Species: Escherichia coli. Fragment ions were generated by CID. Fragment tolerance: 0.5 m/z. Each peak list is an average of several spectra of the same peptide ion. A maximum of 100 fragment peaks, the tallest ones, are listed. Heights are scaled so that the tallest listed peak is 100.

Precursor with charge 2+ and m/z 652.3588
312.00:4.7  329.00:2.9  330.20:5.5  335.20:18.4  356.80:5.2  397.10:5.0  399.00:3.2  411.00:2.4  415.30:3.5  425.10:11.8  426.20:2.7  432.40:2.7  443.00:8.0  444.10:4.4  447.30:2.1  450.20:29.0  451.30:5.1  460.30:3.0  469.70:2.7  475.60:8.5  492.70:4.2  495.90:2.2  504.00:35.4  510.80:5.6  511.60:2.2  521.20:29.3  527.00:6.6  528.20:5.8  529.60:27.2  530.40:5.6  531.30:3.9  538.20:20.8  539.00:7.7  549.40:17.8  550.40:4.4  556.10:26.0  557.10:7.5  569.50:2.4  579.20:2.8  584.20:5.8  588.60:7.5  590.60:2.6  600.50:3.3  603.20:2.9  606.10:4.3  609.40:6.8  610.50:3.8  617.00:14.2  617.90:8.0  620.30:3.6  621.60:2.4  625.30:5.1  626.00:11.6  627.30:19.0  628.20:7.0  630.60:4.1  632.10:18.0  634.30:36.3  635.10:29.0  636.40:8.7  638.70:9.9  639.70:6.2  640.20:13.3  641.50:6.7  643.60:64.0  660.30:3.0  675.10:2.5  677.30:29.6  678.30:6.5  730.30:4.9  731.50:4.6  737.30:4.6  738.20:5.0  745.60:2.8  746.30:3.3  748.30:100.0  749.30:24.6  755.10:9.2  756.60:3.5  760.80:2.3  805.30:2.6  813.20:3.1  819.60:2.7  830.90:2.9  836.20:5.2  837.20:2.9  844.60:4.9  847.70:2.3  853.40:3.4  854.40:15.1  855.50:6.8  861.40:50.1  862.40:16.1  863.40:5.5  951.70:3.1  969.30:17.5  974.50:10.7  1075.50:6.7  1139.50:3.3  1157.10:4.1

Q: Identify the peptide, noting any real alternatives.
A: LDTLLAQVDSTK
Certainty: confident, 99%

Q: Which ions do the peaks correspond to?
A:
312.00: b3-H2O
330.20: b3
335.20: y3
425.10: b4-H2O
450.20: y4
451.30: y4 iso1
538.20: b5-H2O or y10^2
549.40: y5
550.40: y5 iso1
627.30: b6
628.20: b6 iso1
643.60: prec-H2O^2
660.30: y6-NH3
677.30: y6
678.30: y6 iso1
730.30: y7-H2O
737.30: b7-H2O
748.30: y7
749.30: y7 iso1
854.40: b8
855.50: b8 iso1
861.40: y8
862.40: y8 iso1
974.50: y9
1075.50: y10
1139.50: b11-H2O